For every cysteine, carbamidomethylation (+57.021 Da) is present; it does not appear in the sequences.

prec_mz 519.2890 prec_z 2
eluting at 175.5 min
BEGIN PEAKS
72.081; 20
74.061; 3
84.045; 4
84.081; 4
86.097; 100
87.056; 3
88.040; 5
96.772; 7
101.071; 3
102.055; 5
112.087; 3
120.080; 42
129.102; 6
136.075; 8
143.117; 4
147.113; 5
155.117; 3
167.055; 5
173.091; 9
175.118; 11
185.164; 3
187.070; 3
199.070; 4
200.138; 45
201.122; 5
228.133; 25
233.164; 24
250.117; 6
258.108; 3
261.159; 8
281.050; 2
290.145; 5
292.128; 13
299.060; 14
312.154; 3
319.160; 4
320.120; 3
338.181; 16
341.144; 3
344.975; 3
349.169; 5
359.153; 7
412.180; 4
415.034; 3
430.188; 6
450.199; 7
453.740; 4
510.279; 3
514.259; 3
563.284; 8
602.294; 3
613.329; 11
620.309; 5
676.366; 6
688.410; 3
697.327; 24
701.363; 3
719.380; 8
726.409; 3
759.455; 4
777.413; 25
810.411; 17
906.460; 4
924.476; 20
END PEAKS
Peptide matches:
#1 IFTILMGDK - firm
PTMs: none
Formula: C48H80N10O13S
Precursor mass error: +0.7 ppm
Order not shown by the fragments: G7-D8
Identified fragments: 74.06 immonium T | 84.08 immonium K-NH3 | 86.10 immonium L/I | 88.04 immonium D | 120.08 immonium F | 129.10 y1-H2O | 147.11 y1 | 233.16 a2 | 261.16 b2 | 319.16 y3 | 450.20 y4 | 453.74 y8-H2O(2+) | 510.28 precursor-H2O(2+) | 563.28 y5 | 676.37 y6 | 777.41 y7 | 924.48 y8

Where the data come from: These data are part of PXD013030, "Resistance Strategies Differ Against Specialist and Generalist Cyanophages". Conditions of this sample: organism: Synechococcus; treatment: cyanophage infection. Protease for the digest: trypsin. Instrument: Q Exactive, HCD.